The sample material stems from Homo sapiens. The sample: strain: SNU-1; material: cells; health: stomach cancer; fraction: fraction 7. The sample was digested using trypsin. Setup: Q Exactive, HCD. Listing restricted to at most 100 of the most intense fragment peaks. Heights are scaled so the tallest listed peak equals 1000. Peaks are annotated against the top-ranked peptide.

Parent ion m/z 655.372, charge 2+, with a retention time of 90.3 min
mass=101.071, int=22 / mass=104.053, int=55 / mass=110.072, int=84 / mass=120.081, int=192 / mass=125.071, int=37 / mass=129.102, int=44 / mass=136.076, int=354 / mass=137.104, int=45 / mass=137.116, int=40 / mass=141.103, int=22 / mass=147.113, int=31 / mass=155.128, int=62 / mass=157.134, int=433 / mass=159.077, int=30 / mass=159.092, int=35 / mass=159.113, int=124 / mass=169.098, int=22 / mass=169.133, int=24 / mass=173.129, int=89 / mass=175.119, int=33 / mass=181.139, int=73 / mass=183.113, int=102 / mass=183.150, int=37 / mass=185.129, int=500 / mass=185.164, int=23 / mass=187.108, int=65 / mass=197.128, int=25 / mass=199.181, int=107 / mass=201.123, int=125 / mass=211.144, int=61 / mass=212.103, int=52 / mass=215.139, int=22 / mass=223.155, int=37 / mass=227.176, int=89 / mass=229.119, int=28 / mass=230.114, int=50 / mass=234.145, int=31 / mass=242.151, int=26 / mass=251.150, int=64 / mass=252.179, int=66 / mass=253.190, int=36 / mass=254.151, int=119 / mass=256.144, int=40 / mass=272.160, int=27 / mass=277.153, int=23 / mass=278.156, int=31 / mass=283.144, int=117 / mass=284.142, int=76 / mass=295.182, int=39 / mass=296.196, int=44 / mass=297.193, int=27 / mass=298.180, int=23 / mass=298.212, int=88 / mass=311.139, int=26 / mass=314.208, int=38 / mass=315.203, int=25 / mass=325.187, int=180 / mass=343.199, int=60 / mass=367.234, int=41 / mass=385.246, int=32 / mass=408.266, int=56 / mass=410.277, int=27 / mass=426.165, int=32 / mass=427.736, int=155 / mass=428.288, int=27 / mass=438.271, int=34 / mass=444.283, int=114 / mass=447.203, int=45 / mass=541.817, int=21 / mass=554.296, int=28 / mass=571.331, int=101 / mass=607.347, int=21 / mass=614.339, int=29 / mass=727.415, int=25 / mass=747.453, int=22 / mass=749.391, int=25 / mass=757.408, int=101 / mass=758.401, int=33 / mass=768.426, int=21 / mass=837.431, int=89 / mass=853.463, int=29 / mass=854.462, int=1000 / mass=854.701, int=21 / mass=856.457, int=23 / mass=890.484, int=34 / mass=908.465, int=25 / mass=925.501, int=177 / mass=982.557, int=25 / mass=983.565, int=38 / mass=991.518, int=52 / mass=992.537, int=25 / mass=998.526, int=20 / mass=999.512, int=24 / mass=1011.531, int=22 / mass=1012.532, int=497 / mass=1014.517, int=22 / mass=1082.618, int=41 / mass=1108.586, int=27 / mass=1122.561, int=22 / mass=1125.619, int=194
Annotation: [(136.076, "immonium Y"), (141.103, "AP-CO internal"), (157.134, "a2"), (159.077, "SA internal"), (159.092, "immonium W"), (169.098, "AP internal"), (173.129, "LS-CO internal"), (181.139, "y1"), (183.113, "LS-H2O internal"), (185.129, "b2"), (199.181, "LL-CO internal"), (201.123, "LS internal"), (227.176, "LL internal"), (254.151, "LSA-H2O internal"), (256.144, "PW-CO internal"), (272.160, "LSA internal"), (277.153, "YL internal"), (278.156, "y2-NH3"), (284.142, "PW internal"), (295.182, "y2"), (296.196, "LLS-H2O internal"), (298.212, "b3"), (314.208, "LLS internal"), (367.234, "b4-H2O"), (385.246, "b4"), (408.266, "y3"), (427.736, "y6++"), (438.271, "b5-H2O"), (447.203, "PWY internal"), (571.331, "y4"), (757.408, "y5"), (837.431, "y6-NH3"), (854.462, "y6"), (908.465, "y7-NH3"), (925.501, "y7"), (1012.532, "y8"), (1108.586, "y9-NH3"), (1125.619, "y9")]
Assignment: ALLSAPWYLNR[Label:13C(6)]
Match confidence: secure
Modified residues: a heavy SILAC label on R11
Monoisotopic mass: 1308.7286 Da
Share of listed intensity explained: 65%
Bonds covered: 9 of 10
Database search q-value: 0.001
Taxon: Homo sapiens
Precursor neutral mass: 1308.729 Da
Residues the ladder does not order: A1-L2